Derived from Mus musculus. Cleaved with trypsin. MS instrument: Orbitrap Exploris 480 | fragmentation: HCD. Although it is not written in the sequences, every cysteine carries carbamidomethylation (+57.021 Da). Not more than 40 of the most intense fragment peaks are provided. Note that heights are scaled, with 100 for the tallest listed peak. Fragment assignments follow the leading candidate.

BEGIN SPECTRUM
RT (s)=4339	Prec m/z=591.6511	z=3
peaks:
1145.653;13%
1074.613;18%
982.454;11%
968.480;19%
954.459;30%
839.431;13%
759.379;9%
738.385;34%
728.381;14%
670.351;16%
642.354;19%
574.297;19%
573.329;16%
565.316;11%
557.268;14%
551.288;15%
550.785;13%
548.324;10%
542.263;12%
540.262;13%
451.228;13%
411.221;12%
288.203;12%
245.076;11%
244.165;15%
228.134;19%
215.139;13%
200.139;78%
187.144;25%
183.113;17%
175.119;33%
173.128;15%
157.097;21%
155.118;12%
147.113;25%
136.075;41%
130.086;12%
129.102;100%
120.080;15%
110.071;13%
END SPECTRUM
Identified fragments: y1 at 147.113; y10 at 1074.613; y11 at 1145.653; y11^2 at 573.329; b2 at 157.097; y1-NH3 at 130.086; a2 at 129.102
Rank 1: GVVDEQASSAALKEQLK (prob. 90%)
Mods: none; Elemental formula: C75H129N21O28; Calculated mass: 1771.9316 Da; Precursor error: -0.1 ppm; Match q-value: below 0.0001; From protein: Protein phosphatase 1 regulatory subunit 21 (Ppp1r21, Q3TDD9); Residues: 30-46; Protein's organism: Mus musculus; Order not shown by the fragments: G1-V2, V3-Q6, S8-L16